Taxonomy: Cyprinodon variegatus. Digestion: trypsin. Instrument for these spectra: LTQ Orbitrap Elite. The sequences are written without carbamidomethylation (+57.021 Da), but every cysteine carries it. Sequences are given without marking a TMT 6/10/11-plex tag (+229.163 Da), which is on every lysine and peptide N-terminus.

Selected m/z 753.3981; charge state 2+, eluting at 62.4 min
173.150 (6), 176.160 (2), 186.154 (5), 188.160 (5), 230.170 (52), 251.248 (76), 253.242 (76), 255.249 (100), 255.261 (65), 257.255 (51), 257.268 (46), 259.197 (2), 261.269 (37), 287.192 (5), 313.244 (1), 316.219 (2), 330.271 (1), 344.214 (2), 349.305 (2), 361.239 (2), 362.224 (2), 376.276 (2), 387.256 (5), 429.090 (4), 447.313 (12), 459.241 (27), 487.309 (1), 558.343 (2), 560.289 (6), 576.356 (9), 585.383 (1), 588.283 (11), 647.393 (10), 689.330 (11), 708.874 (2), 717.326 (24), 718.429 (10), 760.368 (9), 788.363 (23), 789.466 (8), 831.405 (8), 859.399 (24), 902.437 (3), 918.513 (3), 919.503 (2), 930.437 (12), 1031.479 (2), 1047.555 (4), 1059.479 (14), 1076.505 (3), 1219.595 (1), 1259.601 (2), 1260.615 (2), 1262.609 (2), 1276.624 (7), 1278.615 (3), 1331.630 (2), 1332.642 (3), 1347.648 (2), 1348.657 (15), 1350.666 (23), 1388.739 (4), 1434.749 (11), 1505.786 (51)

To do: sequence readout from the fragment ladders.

With m/z 753.3981 and charge 2+, the precursor has a neutral mass of 1504.782 Da.

y series from the C-terminal end, starting value H2O + H+ (19.018):
y2 447.313: +428.295 = a gap (could be A + K(+229.16), in either order)
y3 576.356: +129.043 = E
y4 647.393: +71.037 = A
y5 718.429: +71.036 = A
y6 789.466: +71.037 = A
y7 918.513: +129.047 = E
y8 1047.555: +129.042 = E
y10 1219.595: +172.040 = a gap (could be D + G, in either order)
From the final y ion to the whole peptide (MH+): 286.19 = G with the terminal +229.16

With a proton (1.007) as the starting point, the b ladder from the N-terminus reads:
b1 287.192: +286.185 = G with the terminal +229.16
b2 344.214: +57.022 = G
b3 459.241: +115.027 = D
b4 588.283: +129.042 = E
b5 717.326: +129.043 = E
b6 788.363: +71.037 = A
b7 859.399: +71.036 = A
b8 930.437: +71.038 = A
b9 1059.479: +129.042 = E
Gap from the last b ion to MH+ - H2O: 428.30 = a gap (could be A + K(+229.16), in either order)

That gives GGDEEAAAE<428.295>; these steps do not settle the rest.

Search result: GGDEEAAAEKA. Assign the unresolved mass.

428.295: K[TMT6plex]A, 428.295 by calculation
The peptide's calculated mass is 1504.777 Da.

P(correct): 99%
Fragment matches: cleaved tag = 230.170, a1 = 259.197, b1 = 287.192, a2 = 316.219, b2 = 344.214, y2 = 447.313, b3 = 459.241, y3-H2O = 558.343, a4 = 560.289, y3 = 576.356, b4 = 588.283, y4 = 647.393, a5 = 689.330, b10 2+ = 708.874, b5 = 717.326, y5 = 718.429, a6 = 760.368, b6 = 788.363, y6 = 789.466, a7 = 831.405, b7 = 859.399, a8 = 902.437, y7 = 918.513, b8 = 930.437, a9 = 1031.479, y8 = 1047.555, b9 = 1059.479, y10 = 1219.595, precursor = 1505.786